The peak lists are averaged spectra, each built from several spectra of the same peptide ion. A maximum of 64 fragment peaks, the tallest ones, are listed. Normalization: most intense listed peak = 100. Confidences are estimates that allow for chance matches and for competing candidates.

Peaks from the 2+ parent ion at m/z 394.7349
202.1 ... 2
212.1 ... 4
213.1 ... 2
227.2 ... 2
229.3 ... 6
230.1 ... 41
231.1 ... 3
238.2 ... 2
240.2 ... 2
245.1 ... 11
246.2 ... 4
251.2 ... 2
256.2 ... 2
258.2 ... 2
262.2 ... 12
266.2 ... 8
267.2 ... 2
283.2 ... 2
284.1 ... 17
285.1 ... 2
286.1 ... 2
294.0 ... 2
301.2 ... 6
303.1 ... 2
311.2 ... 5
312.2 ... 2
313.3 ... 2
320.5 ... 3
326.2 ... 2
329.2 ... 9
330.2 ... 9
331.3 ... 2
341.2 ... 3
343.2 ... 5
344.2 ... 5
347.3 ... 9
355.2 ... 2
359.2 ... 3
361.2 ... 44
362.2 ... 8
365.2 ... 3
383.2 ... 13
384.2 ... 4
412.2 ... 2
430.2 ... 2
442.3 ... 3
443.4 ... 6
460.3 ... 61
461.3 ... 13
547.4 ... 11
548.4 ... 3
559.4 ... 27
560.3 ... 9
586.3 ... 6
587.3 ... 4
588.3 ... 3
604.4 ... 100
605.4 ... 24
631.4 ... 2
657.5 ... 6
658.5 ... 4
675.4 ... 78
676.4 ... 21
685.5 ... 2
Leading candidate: LAGSLTAR
Match confidence: very strong
Chemical formula: C33H61N11O11; Monoisotopic mass: 787.4552 Da; Explained intensity: 55%; Bond coverage: 6 of 7; Protein: Phosphoserine phosphatase (serB, P0AGB0); Residues: 79-86; Organism: Escherichia coli
Marked peaks: y2 at 246.2, b4-18 at 311.2, b4 at 329.2, y3-17 at 330.2, y3 at 347.3, y4-17 at 443.4, y4 at 460.3, y4 13C at 461.3, y5 at 547.4, y5 13C at 548.4, y6 at 604.4, y6 13C at 605.4, y7-18 at 657.5, y7 at 675.4, y7 13C at 676.4

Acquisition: Sample: Escherichia coli. Fragmentation: HCD. Fragment m/z values are accurate only to about 0.5.